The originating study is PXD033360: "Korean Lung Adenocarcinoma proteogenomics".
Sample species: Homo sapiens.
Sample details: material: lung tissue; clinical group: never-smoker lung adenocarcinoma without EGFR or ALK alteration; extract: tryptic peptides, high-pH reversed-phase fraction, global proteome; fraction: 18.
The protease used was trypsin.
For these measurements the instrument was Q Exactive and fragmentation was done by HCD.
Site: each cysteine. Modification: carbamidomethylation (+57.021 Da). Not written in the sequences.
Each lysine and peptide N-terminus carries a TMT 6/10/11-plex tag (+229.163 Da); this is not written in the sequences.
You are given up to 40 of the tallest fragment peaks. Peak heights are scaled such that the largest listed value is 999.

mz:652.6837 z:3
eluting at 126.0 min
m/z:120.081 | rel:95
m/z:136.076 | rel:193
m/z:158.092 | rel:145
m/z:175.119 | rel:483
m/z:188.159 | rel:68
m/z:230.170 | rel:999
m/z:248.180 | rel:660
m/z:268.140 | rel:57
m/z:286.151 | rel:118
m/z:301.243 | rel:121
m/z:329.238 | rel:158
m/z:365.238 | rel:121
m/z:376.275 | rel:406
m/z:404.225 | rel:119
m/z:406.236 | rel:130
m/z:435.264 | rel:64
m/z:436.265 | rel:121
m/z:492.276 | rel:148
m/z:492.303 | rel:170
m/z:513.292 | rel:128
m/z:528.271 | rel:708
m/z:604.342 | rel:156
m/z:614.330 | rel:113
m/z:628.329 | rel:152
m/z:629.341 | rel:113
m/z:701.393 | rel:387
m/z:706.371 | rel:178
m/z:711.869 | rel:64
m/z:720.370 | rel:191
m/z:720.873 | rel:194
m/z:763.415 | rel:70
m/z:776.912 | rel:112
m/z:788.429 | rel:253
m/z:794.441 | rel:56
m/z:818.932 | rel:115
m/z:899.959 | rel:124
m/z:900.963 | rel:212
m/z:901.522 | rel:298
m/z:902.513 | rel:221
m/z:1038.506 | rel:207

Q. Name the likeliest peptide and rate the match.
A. VYYREDLSPSITQR (confident, 99%)

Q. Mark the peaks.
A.
- 136.08: immonium Y
- 158.09: y1-NH3
- 175.12: y1
- 230.17: cleaved tag
- 286.15: y2-NH3
- 301.24: a1
- 329.24: b1
- 404.23: y3
- 406.24: b4++
- 492.30: b2
- 528.27: b6++
- 604.34: y5
- 628.33: b8++
- 701.39: y6
- 720.37: b10++
- 720.87: b10++ isotope
- 776.91: b11++
- 788.43: y7
- 794.44: b4-NH3
- 818.93: b12-NH3++
- 1038.51: b6-NH3

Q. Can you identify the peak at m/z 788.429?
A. The signal at m/z 788.429 is annotated y7: the last 7 residues (SPSITQR), charge 1+.

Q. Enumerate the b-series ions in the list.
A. b1, b2, b4, b6, b8, b10 and b11.

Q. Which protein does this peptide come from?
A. Nidogen-1 (NID1, P14543), residues 120 to 133.

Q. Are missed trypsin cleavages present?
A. 1, on the C-terminal side of R4.